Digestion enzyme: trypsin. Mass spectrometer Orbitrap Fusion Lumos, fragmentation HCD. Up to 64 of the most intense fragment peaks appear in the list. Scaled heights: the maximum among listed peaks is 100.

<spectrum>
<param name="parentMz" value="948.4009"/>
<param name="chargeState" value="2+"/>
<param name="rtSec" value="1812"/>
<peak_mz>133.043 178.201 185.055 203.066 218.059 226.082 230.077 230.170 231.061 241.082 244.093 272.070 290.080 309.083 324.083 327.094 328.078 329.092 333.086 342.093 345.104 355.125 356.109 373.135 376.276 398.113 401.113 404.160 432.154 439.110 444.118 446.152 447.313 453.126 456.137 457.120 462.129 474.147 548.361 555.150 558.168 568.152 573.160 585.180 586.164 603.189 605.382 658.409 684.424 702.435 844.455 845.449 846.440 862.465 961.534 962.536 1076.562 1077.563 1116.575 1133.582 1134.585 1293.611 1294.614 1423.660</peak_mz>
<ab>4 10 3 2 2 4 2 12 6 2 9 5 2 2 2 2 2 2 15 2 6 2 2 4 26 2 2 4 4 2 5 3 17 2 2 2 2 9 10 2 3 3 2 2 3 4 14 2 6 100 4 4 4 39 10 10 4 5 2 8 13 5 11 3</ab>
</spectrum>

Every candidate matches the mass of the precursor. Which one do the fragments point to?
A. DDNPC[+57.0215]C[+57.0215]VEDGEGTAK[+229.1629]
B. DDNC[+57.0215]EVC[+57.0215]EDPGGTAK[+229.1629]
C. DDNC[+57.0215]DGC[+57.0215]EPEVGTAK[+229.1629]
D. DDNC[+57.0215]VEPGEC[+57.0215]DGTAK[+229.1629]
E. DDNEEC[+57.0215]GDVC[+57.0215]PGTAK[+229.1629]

Answer: E (DDNEEC[+57.0215]GDVC[+57.0215]PGTAK[+229.1629]). A count of matched b and y ions gives 8 for A, 6 for B, 6 for C, 6 for D and 14 for E.

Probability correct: 0.99
Annotated peaks: 133.043 immonium C(cam), 203.066 a2, 218.059 internal C[+57.0215]G, 226.082 internal NE-H2O, 230.077 internal DN, 230.170 intact tag, 231.061 b2, 244.093 internal NE, 272.070 internal EC[+57.0215]-H2O, 290.080 internal EC[+57.0215], 327.094 b3-H2O, 328.078 b3-NH3, 333.086 internal C[+57.0215]GD, 345.104 b3, 355.125 internal NEE-H2O, 373.135 internal NEE, 376.276 y1, 432.154 internal C[+57.0215]GDV, 446.152 a4, 447.313 y2, 456.137 b4-H2O, 457.120 b4-NH3, 462.129 internal EC[+57.0215]GD, 474.147 b4, 548.361 y3, 585.180 b5-H2O, 586.164 b5-NH3, 603.189 b5, 605.382 y4, 684.424 y5-H2O, 702.435 y5, 844.455 y6-H2O, 862.465 y6, 961.534 y7, 962.536 y7 isotope, 1076.562 y8, 1133.582 y9, 1293.611 y10